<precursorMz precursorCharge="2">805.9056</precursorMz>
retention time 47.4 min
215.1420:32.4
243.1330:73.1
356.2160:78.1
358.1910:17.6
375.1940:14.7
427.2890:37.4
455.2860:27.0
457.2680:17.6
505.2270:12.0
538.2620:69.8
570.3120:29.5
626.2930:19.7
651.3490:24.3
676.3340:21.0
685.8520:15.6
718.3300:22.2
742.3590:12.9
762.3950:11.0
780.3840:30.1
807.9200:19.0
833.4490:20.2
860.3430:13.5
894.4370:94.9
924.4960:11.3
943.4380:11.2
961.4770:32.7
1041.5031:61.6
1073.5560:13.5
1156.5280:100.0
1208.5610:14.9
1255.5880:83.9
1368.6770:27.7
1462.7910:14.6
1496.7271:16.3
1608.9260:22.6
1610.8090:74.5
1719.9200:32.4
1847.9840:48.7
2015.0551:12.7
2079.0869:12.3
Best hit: IELVDFNELYNGGK (99%)
Modifications: none
Formula: C73H111N17O24
Monoisotopic mass: 1609.7988 Da
Mass error: -1.3 ppm
Organism: Flavobacterium johnsoniae
Cleavage: one end was not made by the enzyme
Peak labels:
215.1420  a2
243.1330  b2
356.2160  b3
375.1940  y4
427.2890  a4
455.2860  b4
538.2620  y5
570.3120  b5
651.3490  y6
676.3340  y12-NH3++
780.3840  y7
894.4370  y8
943.4380  b8-NH3
1041.5031  y9
1073.5560  b9
1156.5280  y10
1255.5880  y11
1368.6770  y12
1610.8090  precursor

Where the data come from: The sample was prepared from Flavobacterium johnsoniae. Digestion protease: trypsin. Spectra from timsTOF Pro.